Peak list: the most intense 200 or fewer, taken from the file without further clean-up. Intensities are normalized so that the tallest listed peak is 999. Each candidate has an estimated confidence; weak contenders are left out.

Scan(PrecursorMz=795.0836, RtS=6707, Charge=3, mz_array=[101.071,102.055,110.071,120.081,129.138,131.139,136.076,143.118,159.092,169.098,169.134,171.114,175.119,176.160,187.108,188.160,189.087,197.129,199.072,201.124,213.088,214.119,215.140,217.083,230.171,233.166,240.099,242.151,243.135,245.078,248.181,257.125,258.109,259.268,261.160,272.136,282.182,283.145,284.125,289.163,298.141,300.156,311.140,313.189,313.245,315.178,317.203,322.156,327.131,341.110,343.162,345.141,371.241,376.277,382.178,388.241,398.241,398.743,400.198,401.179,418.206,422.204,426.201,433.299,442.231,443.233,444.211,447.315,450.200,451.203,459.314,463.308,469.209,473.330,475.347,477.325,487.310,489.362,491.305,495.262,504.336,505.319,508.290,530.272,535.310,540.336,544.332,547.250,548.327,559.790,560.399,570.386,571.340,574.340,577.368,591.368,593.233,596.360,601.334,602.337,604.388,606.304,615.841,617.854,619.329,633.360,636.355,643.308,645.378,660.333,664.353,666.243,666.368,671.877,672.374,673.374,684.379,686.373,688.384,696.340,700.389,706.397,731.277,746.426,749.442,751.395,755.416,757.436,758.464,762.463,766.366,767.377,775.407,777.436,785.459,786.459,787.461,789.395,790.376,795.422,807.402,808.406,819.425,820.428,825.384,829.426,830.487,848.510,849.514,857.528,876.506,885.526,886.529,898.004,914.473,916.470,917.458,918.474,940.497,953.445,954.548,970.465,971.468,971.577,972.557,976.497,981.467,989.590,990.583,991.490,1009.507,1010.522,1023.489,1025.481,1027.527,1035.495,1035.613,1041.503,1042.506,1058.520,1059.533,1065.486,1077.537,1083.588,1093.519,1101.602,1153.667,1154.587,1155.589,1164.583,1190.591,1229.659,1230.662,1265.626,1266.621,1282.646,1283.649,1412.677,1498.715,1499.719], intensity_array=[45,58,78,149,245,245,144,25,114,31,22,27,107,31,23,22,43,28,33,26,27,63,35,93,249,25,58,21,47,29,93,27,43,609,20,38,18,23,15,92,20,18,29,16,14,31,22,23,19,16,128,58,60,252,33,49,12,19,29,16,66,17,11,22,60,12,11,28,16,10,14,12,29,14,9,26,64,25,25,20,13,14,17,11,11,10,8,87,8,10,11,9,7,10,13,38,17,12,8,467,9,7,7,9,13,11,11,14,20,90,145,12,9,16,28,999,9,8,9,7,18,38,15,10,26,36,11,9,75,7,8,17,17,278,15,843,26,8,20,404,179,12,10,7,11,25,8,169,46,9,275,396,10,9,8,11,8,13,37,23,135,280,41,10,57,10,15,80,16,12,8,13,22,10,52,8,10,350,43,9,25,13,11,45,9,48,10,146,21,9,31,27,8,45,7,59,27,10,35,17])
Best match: [TMT6plex]-SAVDAIVSEQLAYFLEENR (0.99)
Mods: a TMT 6/10/11-plex tag on the N-terminus | Formula: C103[13C]4H168N25[15N]O35 | Calculated monoisotopic mass: 2382.2270 Da | Precursor mass error: +0.8 ppm | Matched intensity: 62% | Bonds covered: 18 of 18 | Protein: DNA topoisomerase 4 subunit B (parE, Q59192) | Position in protein: 350-368 | Protein's organism: Bacillus subtilis | Order not shown by the fragments: none
Ion assignments: 673.374 [b5]; 786.459 [b6]; 602.337 [b4]; 885.526 [b7]; 1041.503 [y8]; 970.465 [y7]; 230.171 [whole tag]; 131.139 [reporter]; 129.138 [reporter]; 807.402 [y6]; 120.081 [imm F]; 1154.587 [y9]; 136.076 [imm Y]; 954.548 [b8-H2O]; 175.119 [y1]; 217.083 [SE internal]; 289.163 [y2]; 660.333 [y5]; 547.250 [y4]; 758.464 [a6]; 418.206 [y3]; 487.310 [b3]; 442.231 [EQLA internal]; 1282.646 [y10]; 102.055 [imm E]; 345.141 [SEQ internal]; 240.099 [EQ-H2O internal]; 972.557 [b8]; 388.241 [b2]; 1101.602 [b9]; 243.135 [LE internal]; 101.071 [imm Q]; 1265.626 [y10-NH3]; 1083.588 [b9-H2O]; 1042.506 [y8 13C]; 189.087 [SE-CO internal]; 258.109 [EQ internal]; 971.468 [y7 13C]; 272.136 [y2-NH3]; 1498.715 [y12]; 215.140 [LE-CO internal]; 382.178 [AYF internal]; 199.072 [SE-H2O internal]; 169.098 [VS-H2O internal]; 400.198 [y3-H2O]; 311.140 [YF internal]; 1229.659 [b10]; 171.114 [AV internal]; 1283.649 [y10 13C]; 787.461 [b6 13C]; 143.118 [AV-CO internal]; 233.166 [FL-CO internal]; 283.145 [YF-CO internal]; 953.445 [y7-NH3]; 187.108 [VS internal]; 322.156 [y5-NH3²⁺]; 1023.489 [y8-H2O]; 317.203 [b1]; 1155.589 [y9 13C]; 242.151 [QL internal]; 261.160 [FL internal]; 645.378 [a5]; 495.262 [LAYF internal]; 790.376 [y6-NH3]; 327.131 [SEQ-H2O internal]; 300.156 [DAI internal]; 1499.719 [y12 13C]; 313.189 [QLA internal]; 401.179 [y3-NH3]; 459.314 [a3]; 643.308 [y5-NH3]; 443.233 [EQLA internal 13C]; 808.406 [y6 13C]; 444.211 [VSEQ internal]; 574.340 [a4]; 886.529 [b7 13C]; 857.528 [a7]; 1230.662 [b10 13C]; 1266.621 [y10-NH3 13C]

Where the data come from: The analysed material came from Bacillus subtilis PY79. Peptides were produced with trypsin as the protease. The data come from Orbitrap Fusion.